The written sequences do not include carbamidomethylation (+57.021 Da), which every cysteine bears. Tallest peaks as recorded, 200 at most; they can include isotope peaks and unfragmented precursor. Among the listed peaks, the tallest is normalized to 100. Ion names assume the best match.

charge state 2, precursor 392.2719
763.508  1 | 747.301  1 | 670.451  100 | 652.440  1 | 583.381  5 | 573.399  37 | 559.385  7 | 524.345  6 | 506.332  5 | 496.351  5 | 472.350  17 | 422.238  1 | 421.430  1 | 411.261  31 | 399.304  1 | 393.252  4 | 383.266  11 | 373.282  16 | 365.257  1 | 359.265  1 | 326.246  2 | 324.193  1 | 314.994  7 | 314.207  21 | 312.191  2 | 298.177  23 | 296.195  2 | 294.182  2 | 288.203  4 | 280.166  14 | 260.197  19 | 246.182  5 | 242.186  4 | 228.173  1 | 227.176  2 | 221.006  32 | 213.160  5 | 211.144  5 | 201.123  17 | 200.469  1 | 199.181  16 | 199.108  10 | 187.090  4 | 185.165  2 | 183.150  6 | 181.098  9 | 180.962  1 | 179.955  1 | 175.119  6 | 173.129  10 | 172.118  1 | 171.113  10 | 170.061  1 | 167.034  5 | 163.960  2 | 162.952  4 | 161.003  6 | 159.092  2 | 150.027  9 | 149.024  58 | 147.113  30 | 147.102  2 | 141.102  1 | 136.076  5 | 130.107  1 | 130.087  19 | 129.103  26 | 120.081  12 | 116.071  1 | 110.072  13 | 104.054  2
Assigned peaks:
m/z 129.103: y1-H2O
m/z 130.087: y1-NH3
m/z 130.107: y1-H2O+i
m/z 147.113: y1
m/z 171.113: internal PT-CO
m/z 172.118: internal PT-CO+i
m/z 173.129: internal TV-CO
m/z 181.098: internal PT-H2O
m/z 183.150: a2
m/z 185.165: internal VL-CO
m/z 199.108: internal PT
m/z 199.181: internal LL-CO
m/z 201.123: internal TV
m/z 211.144: b2
m/z 213.160: internal VL
m/z 227.176: internal LL
m/z 242.186: y2-H2O
m/z 260.197: y2
m/z 280.166: internal PTV-H2O
m/z 294.182: b3-H2O
m/z 296.195: internal TVL-H2O
m/z 298.177: internal PTV
m/z 312.191: b3
m/z 314.207: internal TVL
m/z 326.246: internal VLL
m/z 373.282: y3
m/z 383.266: precursor-H2O^2
m/z 411.261: b4
m/z 472.350: y4
m/z 496.351: a5
m/z 506.332: b5-H2O
m/z 524.345: b5
m/z 573.399: y5
m/z 652.440: y6-H2O
m/z 670.451: y6
Hits:
#1 LPTVLLK - probable
Modifications: none
Precursor mass error: +3.4 ppm
Order taken from the database: none

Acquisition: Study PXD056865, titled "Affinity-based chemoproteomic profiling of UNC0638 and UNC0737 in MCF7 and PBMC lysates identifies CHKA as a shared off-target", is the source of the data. This sample is of Homo sapiens origin. The sample: strain: MCF7; material: whole cell lysate; extract: affinity pull-down on immobilised UNC0965 (biotinylated UNC0638). For digestion, trypsin was used. Spectra were acquired on Q Exactive. These are deconvoluted peaks, so an ion of higher charge, the precursor included, can appear at its 1+ m/z.